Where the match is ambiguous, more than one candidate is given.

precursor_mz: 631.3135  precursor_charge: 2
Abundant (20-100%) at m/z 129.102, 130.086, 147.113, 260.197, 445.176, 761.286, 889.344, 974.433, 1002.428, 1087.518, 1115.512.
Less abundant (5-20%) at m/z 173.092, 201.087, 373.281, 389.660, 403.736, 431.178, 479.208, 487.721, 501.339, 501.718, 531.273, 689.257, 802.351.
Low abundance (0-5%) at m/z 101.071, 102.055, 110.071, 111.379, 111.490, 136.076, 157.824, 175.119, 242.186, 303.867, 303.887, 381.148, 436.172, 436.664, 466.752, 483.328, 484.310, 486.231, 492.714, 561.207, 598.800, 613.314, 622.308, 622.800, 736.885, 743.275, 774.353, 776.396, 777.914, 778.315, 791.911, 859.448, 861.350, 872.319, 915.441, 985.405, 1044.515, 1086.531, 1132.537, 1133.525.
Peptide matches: {"AEERC(+57.02)DQLIK": 0.99}
PTMs: carbamidomethylation on C5
Elemental formula: C51H88N16O19S
Monoisotopic mass: 1260.6132 Da
Precursor error: -0.6 ppm
Cleavages seen: 7 of 9
Cleavage: one end was not made by the enzyme
Ions assigned: y1 (147.113); y2 (260.197); y3 (373.281); y4 (501.339); y6 (776.396); y7++ (466.752); y8++ (531.273); b2 (201.087); b4 (486.231); b6 (761.286); b6++ (381.148); b7 (889.344); b7++ (445.176); b8 (1002.428); b8++ (501.718); b9 (1115.512); y1-H2O (129.102); y1-NH3 (130.086); y2-H2O (242.186); y4-H2O (483.328); y4-NH3 (484.310); y8-NH3 (1044.515); b6-H2O (743.275); b7-NH3 (872.319); b7-H2O++ (436.172); b7-NH3++ (436.664); b8-NH3 (985.405); b8-H2O++ (492.714); a2 (173.092); a7 (861.350); a8 (974.433); a9 (1087.518); prec-H2O++ (622.308); prec-NH3++ (622.800); ERC(+57.02)D internal (561.207); imm(Q) (101.071); imm(E) (102.055)

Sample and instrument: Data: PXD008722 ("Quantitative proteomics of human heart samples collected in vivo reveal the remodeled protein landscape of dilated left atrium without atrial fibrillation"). The sample is from Homo sapiens. The sample: material: right atrium biopsy; clinical group: mitral valve regurgitation; fraction: 9. Enzyme used for proteolysis: trypsin. Fragmentation was carried out by HCD, with Q Exactive as the instrument.